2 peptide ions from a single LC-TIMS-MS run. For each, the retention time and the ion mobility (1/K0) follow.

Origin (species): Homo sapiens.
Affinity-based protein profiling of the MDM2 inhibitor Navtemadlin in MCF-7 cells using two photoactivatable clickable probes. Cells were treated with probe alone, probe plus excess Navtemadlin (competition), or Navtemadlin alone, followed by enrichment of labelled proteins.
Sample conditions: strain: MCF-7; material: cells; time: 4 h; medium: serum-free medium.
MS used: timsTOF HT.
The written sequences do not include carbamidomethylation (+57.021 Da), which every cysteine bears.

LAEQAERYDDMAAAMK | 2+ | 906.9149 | 9.2 min | 1.152
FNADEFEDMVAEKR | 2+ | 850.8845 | 13.8 min | 1.066